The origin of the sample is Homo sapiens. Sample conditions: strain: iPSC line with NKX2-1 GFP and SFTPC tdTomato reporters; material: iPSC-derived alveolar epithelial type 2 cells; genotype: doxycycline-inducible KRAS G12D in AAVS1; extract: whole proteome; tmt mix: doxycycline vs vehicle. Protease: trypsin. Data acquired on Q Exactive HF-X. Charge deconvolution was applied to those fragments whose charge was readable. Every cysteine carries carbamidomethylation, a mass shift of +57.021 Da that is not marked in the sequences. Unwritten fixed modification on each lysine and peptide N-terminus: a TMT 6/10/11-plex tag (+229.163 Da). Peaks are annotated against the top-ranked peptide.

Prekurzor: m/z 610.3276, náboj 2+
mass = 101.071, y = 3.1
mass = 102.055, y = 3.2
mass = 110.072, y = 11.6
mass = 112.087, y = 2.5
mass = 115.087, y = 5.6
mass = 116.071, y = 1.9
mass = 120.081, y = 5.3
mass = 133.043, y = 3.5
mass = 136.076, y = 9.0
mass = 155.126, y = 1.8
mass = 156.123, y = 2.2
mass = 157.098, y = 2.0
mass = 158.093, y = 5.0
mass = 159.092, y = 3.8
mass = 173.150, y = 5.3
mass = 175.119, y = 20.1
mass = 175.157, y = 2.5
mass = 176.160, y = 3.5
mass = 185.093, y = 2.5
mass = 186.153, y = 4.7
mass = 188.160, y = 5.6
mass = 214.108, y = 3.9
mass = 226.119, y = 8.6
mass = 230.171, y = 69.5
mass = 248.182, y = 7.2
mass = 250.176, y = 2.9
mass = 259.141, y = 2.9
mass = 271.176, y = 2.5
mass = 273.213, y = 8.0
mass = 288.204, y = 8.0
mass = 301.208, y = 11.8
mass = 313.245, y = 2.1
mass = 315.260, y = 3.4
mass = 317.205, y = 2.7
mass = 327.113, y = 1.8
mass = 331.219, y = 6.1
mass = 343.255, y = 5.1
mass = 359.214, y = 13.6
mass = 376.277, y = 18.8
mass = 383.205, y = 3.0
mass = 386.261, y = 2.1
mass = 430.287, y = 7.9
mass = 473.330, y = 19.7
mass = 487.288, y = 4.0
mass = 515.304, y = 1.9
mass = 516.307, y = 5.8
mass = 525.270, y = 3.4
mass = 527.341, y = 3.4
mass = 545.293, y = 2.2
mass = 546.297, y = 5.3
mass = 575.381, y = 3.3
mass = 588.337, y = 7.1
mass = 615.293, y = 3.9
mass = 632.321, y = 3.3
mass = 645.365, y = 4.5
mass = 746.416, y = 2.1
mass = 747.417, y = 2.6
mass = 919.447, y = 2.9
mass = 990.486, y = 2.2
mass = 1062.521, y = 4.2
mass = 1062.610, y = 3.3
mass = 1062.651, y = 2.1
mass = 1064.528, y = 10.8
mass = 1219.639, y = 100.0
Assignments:
112.087	imm. R-NH3
133.043	imm. C(cam)
158.093	y1-NH3
159.092	imm. W
175.119	y1
230.171	intact tag
271.176	y2-NH3
273.213	a1
288.204	y2
301.208	b1
487.288	b2
588.337	b3
615.293	y5-NH3
632.321	y5
919.447	y7
Top hit: AWTPSCLR
Probability correct: 98%
Next best: none
Modified residues: only the fixed ones | Chemical formula: C51[13C]4H87N14[15N]O14S | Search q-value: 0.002 | Protein's organism: Homo sapiens | Neutral mass: 1218.641 Da | Order not shown by the fragments: P4-C6